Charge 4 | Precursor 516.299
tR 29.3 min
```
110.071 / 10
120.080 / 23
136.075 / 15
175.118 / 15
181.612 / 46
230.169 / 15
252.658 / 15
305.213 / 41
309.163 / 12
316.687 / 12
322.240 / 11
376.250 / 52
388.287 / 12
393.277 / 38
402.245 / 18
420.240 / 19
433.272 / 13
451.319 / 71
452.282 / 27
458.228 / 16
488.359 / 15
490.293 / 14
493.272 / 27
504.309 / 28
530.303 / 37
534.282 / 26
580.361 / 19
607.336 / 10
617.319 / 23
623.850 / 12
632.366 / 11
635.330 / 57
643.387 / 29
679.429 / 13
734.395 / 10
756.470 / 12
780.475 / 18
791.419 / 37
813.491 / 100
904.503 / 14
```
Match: [TMTpro]-AQQALSELHTVEK[TMTpro]
Confidence: very strong, 99%
Molecular formula: C78[13C]14H154N20[15N]4O28
Monoisotopic mass: 2061.1715 Da
Matched intensity: 28%
Bonds covered: 8 of 12
Protein: E3 ubiquitin-protein ligase UBR4 (UBR4, Q5T4S7)
Location: 1838-1850
Precursor neutral mass: 2061.167 Da
Order not fixed by the main ion series: A4-L5, S6-H9
Peak identities: 451.319 = y1 | 580.361 = y2 | 679.429 = y3 | 780.475 = y4 | 623.850 = y8++ | 376.250 = b1 | 504.309 = b2 | 632.366 = b3 | 110.071 = immonium H | 305.213 = tag ion

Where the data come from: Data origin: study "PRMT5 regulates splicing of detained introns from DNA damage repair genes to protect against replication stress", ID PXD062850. The sample was taken from Homo sapiens. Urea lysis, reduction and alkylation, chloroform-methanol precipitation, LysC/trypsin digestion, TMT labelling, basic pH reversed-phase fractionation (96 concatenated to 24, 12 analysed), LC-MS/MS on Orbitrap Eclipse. The digesting enzyme was trypsin. The spectra come from Orbitrap Eclipse, and fragmentation was by HCD.